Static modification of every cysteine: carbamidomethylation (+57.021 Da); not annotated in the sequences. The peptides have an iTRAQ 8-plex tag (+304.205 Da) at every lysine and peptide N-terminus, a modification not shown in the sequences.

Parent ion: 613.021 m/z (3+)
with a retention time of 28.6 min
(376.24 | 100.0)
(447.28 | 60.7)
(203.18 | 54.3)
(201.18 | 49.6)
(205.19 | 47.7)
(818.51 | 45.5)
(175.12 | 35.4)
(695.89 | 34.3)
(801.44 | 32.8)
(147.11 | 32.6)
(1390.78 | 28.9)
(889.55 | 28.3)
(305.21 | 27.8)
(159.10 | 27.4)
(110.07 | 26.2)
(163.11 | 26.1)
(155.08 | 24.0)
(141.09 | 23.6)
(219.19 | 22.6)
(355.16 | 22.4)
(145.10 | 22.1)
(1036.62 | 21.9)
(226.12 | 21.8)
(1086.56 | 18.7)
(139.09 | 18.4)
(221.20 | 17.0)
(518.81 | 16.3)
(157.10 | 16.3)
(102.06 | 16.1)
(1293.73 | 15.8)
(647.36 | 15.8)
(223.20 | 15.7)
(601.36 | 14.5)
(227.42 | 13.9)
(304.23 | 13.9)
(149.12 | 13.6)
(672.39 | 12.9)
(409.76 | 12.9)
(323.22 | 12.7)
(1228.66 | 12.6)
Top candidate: AAPGAEFAPNKR
Certainty: high
Elemental formula: C68[13C]14H133N23[15N]2O22 | Monoisotopic mass: 1836.0467 Da | Explained intensity: 52% | Bond coverage: 9 of 11
Fragment ions: 175.12 y1, 818.51 y4, 409.76 y4^2, 889.55 y5, 1036.62 y6, 518.81 y6^2, 1293.73 y9, 647.36 y9^2, 1390.78 y10, 695.89 y10^2, 376.24 b1, 447.28 b2, 601.36 b4, 672.39 b5, 801.44 b6, 155.08 int. PG, 226.12 int. APG, 355.16 int. PGAE, 102.06 immonium E

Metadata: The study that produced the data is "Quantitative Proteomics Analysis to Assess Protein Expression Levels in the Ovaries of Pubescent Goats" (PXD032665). In terms of species, the sample is from Capra hircus. The sample: strain: Anhui white goat; material: ovary; itraq mix: prepubertal and pubertal ovaries. Peptides were produced with trypsin as the protease. The instrument used was Q Exactive HF.